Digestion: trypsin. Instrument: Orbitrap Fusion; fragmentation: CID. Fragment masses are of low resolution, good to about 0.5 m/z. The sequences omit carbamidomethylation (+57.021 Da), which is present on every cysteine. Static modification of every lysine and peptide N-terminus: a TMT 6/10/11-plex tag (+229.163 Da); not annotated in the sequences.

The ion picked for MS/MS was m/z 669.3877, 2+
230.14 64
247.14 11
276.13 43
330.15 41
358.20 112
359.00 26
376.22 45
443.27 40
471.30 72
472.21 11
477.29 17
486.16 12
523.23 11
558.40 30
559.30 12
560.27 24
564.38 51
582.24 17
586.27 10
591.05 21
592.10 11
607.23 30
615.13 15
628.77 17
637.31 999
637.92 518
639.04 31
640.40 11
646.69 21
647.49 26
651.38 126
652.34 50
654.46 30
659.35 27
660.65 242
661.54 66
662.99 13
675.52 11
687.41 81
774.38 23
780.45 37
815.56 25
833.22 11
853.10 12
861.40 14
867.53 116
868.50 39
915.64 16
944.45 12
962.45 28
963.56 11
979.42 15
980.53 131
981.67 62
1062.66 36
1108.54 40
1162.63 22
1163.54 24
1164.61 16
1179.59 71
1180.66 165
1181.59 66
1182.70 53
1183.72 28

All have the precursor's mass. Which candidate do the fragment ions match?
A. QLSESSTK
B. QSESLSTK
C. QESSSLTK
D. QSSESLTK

Choice A (QLSESSTK).

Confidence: confident, 99%
Identified fragments: 376.22 y1; 477.29 y2; 564.38 y3; 651.38 y4; 780.45 y5; 867.53 y6; 980.53 y7; 358.20 b1; 471.30 b2; 558.40 b3; 687.41 b4; 774.38 b5; 861.40 b6; 962.45 b7; 330.15 a1; 443.27 a2; 659.35 a4; 660.65 prec-H2O++; 359.00 b1 13C; 472.21 b2 13C; 559.30 b3 13C; 652.34 y4 13C; 868.50 y6 13C; 981.67 y7 13C